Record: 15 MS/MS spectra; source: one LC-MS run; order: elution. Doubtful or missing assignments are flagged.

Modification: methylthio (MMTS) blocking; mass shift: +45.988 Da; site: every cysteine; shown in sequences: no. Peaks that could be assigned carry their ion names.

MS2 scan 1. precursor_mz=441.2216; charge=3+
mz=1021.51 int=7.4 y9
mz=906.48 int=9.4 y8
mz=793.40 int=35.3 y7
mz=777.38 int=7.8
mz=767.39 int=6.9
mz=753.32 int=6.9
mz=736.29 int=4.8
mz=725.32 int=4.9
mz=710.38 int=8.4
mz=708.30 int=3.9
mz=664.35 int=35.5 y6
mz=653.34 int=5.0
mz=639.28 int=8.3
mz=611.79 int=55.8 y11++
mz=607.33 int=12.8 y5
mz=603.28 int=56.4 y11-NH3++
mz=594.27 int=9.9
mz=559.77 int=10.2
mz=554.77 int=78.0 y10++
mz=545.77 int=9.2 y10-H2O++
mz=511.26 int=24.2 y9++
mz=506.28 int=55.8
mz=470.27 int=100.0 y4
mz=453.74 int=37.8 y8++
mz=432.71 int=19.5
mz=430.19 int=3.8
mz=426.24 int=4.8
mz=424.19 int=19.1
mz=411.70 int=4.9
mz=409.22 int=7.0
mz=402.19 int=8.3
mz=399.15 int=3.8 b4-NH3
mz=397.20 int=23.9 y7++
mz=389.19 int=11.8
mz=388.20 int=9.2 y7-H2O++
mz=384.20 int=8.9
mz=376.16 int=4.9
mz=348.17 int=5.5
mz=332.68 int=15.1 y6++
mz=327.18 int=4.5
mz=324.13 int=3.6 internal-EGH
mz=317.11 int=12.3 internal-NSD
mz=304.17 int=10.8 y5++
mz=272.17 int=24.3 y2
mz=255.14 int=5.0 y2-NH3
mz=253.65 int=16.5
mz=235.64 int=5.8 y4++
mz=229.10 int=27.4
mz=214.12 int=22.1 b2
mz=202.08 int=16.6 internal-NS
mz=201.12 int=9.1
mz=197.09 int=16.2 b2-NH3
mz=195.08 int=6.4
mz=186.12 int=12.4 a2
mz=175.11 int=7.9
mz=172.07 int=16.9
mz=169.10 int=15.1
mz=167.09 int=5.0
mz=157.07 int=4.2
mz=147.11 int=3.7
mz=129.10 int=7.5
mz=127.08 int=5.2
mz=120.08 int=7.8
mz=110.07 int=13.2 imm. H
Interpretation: VNSDIEGHPTPR [confident, 99%]

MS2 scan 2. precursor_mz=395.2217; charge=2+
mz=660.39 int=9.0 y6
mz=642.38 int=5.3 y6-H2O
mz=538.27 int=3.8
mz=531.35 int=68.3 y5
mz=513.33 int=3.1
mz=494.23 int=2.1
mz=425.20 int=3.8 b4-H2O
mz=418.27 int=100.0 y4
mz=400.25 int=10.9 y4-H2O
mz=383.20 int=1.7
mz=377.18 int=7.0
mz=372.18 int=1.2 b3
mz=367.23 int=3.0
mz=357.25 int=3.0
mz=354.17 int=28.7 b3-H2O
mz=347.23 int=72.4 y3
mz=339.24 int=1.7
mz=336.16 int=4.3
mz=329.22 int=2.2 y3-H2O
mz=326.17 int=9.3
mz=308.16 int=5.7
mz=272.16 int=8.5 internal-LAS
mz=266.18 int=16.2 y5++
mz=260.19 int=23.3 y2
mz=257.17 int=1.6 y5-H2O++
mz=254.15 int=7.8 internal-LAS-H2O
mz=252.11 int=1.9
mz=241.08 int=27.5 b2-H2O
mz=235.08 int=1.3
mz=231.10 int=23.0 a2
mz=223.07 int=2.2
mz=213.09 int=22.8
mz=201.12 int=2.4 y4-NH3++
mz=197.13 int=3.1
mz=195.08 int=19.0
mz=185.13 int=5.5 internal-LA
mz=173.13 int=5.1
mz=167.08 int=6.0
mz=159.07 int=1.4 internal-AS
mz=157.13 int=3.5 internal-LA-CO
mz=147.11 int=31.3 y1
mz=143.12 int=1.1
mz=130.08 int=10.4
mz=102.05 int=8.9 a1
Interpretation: EELASLK [leaning, 80%]; else EELASIK [doubtful, 20%]

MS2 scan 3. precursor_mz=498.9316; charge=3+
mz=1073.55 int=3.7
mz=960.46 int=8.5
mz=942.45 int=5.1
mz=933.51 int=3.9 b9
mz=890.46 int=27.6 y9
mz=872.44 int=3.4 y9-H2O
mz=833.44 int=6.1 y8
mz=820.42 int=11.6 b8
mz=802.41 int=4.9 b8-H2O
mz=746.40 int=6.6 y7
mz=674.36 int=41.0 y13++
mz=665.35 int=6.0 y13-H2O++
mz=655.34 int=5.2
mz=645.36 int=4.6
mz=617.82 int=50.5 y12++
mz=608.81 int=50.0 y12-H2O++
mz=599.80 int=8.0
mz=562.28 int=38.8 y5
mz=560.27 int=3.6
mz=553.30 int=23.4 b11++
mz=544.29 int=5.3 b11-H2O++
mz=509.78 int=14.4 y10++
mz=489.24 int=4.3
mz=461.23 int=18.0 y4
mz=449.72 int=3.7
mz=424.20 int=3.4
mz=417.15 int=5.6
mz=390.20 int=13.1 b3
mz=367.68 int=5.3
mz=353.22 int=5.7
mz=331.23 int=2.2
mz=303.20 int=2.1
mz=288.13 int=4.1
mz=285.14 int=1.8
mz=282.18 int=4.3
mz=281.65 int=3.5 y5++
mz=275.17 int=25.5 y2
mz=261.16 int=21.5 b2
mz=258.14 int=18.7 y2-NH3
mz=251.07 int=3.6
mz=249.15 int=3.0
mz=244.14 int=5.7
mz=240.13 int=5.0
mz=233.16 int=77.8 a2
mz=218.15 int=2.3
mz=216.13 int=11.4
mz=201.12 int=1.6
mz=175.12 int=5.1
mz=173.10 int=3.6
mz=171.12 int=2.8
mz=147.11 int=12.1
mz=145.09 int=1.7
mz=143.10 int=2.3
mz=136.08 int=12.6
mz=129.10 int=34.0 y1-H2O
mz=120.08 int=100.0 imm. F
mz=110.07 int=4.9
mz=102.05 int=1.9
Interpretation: FLESKGSALTADQK [confident, 99%]

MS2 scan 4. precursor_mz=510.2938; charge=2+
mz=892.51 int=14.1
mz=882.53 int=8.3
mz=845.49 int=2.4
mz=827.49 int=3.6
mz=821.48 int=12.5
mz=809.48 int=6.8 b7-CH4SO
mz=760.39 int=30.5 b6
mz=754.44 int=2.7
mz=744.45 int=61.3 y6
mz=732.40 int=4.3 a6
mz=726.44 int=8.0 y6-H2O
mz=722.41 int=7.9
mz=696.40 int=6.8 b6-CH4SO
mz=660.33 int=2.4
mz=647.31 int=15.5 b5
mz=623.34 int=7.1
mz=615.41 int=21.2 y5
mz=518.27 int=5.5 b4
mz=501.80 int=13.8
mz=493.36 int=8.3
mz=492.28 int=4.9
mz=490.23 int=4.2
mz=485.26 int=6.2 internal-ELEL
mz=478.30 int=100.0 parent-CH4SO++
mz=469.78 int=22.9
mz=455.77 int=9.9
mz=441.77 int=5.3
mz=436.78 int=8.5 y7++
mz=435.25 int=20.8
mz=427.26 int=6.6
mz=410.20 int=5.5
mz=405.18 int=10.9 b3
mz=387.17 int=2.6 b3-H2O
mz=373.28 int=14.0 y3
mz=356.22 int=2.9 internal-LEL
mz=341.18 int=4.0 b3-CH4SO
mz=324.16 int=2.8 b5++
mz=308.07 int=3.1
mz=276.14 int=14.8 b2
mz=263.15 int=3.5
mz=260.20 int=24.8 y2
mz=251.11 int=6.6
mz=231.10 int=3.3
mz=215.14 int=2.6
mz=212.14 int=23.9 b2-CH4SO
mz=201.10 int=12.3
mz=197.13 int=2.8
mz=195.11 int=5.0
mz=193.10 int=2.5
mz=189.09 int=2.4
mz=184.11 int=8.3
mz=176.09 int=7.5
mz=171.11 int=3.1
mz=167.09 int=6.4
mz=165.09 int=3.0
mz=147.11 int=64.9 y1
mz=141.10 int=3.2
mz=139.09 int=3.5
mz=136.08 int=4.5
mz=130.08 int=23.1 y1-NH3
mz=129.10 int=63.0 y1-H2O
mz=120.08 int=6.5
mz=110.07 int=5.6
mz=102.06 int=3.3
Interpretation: M[+15.9949]KELELLK [confident, 99%]

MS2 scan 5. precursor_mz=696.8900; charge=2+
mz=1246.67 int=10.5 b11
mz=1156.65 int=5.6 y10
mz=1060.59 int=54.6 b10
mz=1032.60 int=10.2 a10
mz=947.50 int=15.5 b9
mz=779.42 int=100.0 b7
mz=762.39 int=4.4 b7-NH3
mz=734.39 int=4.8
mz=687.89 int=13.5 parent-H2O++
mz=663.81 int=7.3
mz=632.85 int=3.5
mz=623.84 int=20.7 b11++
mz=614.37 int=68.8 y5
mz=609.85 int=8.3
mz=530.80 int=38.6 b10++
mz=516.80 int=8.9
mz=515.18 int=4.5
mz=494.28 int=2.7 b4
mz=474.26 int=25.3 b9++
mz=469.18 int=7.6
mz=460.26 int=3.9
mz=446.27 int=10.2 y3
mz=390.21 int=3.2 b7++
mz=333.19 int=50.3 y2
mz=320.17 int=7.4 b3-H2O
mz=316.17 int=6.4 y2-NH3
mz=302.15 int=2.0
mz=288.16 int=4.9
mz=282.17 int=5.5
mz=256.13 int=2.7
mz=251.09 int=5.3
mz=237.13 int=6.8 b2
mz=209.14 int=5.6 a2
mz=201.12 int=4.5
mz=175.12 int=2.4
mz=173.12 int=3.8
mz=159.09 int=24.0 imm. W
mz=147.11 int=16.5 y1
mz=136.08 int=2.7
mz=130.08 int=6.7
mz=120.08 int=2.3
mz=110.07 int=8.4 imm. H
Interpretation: HVTRGLDPALWK [confident, 99%]

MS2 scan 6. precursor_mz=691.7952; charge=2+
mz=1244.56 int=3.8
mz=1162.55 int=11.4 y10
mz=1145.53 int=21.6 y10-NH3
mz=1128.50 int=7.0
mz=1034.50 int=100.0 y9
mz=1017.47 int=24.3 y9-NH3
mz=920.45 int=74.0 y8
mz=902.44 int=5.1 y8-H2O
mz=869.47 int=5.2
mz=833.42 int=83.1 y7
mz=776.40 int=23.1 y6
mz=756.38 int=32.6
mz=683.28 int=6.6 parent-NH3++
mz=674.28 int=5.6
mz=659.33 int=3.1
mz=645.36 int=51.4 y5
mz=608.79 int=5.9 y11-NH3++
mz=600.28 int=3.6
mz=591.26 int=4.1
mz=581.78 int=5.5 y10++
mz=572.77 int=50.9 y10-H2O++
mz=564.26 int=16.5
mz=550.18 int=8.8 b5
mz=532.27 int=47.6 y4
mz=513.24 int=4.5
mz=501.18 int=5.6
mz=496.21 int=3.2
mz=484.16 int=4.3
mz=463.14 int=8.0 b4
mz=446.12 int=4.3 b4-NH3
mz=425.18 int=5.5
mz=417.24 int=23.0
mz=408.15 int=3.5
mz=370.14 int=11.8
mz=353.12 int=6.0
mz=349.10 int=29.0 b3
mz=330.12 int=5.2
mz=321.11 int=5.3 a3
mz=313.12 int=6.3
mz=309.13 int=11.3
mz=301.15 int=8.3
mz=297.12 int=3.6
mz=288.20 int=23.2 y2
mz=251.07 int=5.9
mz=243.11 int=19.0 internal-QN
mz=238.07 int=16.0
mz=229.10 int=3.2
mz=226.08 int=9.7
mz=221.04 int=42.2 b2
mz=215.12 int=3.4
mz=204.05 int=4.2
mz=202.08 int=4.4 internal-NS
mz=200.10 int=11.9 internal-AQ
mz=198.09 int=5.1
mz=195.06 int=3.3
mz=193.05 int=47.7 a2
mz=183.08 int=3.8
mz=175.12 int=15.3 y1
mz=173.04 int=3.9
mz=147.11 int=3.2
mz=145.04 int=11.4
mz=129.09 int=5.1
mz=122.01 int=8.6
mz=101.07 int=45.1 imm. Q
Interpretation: CAQNSGMIDELR [confident, 99%]

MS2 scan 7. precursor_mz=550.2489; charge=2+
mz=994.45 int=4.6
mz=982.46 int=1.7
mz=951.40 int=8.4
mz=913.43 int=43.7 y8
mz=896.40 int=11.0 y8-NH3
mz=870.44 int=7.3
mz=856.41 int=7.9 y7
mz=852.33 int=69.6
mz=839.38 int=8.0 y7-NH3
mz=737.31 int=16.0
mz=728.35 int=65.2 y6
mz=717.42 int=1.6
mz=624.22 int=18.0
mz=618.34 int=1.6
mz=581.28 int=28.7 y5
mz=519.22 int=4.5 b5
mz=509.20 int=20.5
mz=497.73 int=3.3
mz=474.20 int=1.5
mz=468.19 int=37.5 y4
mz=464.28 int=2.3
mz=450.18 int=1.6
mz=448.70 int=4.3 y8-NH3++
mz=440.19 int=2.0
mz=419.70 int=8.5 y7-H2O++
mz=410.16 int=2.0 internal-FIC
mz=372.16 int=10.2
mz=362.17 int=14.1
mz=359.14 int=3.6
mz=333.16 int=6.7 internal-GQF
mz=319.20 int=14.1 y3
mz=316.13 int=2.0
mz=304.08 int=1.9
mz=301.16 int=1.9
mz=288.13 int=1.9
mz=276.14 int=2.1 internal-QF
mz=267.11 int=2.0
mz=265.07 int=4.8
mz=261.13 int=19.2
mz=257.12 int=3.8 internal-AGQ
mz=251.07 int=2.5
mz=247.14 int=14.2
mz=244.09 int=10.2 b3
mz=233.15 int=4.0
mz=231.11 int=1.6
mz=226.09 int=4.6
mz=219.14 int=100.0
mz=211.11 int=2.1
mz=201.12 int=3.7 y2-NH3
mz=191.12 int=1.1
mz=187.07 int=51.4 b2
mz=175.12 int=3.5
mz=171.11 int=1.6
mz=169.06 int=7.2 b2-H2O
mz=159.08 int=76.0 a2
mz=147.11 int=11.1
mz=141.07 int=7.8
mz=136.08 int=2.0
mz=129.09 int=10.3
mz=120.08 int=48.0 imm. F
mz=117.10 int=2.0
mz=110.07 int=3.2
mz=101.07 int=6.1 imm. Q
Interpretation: DAGQFICTAK [confident, 99%]

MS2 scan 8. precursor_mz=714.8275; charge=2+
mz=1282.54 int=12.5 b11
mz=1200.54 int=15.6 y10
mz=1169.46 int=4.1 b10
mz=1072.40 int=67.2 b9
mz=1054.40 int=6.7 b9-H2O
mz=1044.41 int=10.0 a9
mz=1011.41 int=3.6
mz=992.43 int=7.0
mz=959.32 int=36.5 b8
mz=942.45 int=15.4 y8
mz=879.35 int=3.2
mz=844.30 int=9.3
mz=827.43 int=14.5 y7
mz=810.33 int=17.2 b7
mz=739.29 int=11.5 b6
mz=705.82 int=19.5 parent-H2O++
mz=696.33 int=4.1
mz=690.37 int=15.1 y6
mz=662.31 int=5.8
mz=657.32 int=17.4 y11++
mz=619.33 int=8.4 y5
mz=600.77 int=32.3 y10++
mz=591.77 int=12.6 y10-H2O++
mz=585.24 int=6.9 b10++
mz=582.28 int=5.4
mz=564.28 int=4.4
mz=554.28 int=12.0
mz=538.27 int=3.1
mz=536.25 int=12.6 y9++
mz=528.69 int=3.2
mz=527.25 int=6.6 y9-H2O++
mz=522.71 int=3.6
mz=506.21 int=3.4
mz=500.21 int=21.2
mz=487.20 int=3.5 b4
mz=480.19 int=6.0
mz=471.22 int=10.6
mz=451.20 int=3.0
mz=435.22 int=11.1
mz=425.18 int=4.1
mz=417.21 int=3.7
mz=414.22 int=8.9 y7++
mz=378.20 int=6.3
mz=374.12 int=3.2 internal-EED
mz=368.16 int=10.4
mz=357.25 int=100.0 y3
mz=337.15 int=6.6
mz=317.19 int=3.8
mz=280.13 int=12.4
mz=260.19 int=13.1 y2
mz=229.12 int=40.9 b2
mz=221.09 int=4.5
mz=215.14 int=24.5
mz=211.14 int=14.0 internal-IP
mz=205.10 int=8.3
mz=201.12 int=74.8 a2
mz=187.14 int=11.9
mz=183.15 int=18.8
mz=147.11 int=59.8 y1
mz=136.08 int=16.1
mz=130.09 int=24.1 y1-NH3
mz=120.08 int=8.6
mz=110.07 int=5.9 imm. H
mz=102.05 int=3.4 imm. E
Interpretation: DLEEDHACIPIK [confident, 99%]

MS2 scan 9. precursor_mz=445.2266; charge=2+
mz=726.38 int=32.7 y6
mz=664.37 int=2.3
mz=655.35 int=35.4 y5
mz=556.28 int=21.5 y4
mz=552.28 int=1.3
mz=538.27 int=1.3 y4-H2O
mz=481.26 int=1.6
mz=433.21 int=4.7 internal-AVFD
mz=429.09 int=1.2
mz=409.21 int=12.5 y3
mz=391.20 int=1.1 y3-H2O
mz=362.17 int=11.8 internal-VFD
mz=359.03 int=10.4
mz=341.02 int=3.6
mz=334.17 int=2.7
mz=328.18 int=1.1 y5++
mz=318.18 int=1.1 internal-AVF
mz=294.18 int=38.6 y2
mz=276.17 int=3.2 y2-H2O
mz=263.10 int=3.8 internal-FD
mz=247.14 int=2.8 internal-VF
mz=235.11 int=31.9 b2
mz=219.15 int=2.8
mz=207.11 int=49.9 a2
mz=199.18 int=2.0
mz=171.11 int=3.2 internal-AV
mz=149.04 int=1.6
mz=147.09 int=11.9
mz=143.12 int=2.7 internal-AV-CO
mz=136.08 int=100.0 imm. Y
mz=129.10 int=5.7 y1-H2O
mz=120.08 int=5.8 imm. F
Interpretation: YAVFDFK [confident, 99%]

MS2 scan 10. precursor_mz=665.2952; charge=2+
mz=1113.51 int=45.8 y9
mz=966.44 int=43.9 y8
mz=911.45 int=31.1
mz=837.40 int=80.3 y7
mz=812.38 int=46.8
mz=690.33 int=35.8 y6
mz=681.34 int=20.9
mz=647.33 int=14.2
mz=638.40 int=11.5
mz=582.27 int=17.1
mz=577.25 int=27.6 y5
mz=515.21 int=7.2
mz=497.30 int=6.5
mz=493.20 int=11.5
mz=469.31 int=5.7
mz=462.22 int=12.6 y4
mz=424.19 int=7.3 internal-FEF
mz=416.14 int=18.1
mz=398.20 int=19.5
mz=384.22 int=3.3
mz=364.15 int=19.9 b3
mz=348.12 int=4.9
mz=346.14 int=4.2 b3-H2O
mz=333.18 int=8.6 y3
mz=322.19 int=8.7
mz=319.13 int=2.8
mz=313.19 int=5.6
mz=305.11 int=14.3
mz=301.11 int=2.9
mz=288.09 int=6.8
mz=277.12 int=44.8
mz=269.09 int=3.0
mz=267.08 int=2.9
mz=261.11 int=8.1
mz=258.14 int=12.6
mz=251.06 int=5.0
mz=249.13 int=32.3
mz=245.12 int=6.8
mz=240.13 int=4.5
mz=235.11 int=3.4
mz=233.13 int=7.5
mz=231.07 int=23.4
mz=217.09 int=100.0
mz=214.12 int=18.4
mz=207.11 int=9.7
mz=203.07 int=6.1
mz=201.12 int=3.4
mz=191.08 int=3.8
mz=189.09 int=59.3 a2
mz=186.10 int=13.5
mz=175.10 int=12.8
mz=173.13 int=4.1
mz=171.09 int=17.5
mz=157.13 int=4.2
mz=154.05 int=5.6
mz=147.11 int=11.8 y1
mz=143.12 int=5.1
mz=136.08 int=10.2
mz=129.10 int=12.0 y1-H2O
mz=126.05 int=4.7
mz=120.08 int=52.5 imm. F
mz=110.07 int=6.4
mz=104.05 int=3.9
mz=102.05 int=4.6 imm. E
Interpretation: SEFEFLDEDAK [confident, 99%]

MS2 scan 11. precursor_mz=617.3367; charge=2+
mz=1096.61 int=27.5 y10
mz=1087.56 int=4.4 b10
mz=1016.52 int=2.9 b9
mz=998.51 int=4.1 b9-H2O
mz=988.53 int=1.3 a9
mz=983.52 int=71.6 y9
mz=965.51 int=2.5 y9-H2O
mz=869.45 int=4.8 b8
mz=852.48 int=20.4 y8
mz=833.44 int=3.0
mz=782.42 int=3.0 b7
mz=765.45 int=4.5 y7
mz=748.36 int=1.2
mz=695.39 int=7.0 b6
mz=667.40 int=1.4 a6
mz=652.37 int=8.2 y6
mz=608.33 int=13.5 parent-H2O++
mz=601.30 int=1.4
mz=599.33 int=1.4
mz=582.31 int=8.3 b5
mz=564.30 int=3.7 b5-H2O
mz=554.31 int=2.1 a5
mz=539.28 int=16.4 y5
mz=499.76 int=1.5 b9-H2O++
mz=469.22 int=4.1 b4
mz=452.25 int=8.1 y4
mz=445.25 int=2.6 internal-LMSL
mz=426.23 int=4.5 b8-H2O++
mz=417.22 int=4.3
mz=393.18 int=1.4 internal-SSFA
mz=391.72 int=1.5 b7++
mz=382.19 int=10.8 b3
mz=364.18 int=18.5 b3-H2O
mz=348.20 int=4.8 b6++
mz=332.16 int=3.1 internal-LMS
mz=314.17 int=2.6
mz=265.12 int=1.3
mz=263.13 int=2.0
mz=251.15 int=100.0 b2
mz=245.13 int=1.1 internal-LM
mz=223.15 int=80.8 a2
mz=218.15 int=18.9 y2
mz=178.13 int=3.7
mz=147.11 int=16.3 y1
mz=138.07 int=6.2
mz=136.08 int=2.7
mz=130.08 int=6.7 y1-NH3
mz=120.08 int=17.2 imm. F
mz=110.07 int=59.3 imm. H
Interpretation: HLMSLISSFAK [confident, 99%]

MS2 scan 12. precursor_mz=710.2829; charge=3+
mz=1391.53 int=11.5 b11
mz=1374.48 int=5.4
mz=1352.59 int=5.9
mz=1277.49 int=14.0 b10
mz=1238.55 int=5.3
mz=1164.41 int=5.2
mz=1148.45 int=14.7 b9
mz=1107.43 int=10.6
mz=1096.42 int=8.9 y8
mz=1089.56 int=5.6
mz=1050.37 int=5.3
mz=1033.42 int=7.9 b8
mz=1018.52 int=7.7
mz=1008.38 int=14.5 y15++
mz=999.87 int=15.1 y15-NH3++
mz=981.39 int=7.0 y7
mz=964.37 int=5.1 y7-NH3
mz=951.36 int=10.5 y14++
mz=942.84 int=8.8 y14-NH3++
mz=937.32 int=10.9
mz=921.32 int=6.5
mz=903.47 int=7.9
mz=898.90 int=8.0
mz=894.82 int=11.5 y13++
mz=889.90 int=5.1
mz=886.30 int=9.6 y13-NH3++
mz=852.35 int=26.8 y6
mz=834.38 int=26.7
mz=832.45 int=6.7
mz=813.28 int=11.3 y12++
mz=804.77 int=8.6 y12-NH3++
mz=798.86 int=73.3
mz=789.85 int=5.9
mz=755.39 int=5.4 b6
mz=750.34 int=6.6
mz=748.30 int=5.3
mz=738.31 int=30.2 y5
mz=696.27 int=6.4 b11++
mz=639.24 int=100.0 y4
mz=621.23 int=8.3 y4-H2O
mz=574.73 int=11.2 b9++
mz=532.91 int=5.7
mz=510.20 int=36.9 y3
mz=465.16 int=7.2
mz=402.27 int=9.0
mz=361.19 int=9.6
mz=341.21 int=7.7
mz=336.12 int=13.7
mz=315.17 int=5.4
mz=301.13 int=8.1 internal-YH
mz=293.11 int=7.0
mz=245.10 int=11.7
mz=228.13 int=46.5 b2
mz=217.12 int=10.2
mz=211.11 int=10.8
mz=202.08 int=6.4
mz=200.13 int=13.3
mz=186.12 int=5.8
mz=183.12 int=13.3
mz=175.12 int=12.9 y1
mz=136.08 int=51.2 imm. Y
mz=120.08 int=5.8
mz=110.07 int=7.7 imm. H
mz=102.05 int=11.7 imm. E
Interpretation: LNIYHNCEDENVECWR [confident, 99%]

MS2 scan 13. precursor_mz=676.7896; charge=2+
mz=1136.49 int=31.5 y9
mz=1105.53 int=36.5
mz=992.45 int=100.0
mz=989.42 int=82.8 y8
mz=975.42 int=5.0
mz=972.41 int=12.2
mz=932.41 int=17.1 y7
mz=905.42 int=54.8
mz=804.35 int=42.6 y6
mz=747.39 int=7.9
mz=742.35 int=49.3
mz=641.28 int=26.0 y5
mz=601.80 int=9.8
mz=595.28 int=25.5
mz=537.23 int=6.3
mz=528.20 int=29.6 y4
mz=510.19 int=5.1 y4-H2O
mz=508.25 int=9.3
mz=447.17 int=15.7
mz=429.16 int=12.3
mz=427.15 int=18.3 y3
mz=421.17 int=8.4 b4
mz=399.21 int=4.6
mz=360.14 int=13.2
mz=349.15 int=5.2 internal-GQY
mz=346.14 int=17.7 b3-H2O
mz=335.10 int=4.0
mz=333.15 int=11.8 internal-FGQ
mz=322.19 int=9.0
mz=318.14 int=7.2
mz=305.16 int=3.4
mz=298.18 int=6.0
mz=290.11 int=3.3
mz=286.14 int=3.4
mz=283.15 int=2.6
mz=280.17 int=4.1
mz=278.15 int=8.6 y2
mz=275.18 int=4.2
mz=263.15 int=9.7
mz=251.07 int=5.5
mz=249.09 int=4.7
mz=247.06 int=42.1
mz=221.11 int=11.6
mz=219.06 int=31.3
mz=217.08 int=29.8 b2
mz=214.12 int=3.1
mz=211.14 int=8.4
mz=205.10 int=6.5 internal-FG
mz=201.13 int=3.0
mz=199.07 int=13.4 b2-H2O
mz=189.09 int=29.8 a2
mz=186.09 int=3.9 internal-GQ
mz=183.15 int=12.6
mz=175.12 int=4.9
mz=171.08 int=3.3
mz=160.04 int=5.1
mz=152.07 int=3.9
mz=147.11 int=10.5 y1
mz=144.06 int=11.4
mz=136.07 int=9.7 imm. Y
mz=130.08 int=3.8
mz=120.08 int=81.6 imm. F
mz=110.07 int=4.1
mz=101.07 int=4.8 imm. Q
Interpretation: DTFGQYLTCMK [confident, 99%]

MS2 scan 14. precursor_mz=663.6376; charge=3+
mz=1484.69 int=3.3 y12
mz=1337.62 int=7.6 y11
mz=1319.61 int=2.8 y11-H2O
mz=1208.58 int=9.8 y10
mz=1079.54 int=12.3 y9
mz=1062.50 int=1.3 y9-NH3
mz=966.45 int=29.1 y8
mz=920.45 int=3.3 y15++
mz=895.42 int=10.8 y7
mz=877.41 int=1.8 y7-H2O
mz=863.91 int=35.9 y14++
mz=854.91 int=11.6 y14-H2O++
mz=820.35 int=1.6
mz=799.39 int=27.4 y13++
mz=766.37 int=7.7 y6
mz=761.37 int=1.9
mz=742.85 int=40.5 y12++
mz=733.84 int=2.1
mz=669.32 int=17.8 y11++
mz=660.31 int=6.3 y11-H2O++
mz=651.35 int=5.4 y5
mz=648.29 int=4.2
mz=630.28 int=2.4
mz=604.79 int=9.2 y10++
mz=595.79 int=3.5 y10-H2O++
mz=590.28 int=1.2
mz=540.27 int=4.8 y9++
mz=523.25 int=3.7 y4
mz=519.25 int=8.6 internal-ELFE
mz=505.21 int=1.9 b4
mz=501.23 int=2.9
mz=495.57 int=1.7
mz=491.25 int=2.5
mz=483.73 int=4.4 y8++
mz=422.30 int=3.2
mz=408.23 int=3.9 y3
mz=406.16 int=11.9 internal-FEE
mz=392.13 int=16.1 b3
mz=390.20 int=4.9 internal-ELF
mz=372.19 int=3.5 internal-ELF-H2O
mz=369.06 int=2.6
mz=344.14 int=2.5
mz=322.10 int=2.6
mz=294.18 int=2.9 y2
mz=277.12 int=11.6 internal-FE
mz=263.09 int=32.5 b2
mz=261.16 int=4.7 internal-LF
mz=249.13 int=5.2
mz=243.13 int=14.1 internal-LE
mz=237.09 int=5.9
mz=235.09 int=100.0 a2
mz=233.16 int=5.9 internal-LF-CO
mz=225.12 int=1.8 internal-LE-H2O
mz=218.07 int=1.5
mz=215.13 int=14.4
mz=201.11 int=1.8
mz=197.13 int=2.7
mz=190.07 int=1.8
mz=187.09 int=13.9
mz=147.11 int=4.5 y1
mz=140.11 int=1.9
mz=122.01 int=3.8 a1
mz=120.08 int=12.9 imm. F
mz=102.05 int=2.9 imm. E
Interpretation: CLELFEEIAEDKDNFK [confident, 99%]

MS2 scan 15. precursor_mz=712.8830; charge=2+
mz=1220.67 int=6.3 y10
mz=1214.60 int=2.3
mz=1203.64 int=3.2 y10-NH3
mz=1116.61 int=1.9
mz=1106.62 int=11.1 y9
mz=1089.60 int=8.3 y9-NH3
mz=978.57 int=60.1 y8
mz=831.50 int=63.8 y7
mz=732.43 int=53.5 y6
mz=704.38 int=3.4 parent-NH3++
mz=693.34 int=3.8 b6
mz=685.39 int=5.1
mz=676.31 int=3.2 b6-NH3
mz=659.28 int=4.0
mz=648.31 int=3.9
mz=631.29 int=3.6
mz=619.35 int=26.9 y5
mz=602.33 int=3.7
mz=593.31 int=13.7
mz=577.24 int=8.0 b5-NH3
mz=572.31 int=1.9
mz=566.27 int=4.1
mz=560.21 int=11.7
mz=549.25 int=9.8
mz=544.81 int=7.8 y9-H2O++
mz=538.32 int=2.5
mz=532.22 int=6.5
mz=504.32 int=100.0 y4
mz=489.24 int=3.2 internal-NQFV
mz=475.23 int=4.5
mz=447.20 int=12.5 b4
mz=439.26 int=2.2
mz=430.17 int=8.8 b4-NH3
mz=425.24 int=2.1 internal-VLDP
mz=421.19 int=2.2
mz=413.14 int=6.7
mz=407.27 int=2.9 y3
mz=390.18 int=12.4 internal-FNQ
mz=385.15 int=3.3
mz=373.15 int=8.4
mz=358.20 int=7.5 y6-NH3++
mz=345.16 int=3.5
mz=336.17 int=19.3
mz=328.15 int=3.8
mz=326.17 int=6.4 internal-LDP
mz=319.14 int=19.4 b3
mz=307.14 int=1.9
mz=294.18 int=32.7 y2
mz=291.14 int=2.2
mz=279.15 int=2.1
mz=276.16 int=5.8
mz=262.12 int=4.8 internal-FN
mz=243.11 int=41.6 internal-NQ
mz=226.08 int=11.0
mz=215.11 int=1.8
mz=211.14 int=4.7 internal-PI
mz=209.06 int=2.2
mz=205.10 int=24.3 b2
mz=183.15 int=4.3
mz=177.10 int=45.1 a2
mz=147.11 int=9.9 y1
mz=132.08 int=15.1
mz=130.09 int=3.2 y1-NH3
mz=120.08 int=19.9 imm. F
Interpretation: GFNQFVLDPIFK [confident, 99%]

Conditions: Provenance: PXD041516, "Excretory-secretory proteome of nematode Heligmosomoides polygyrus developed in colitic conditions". The sample was obtained from Heligmosomoides polygyrus bakeri. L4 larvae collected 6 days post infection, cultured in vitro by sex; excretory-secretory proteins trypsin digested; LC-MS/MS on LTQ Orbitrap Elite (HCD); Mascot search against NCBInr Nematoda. The sample: material: excretory-secretory products; time: L4 stage (6 days post infection). Proteins were cut into peptides with trypsin. Spectra from LTQ Orbitrap Elite.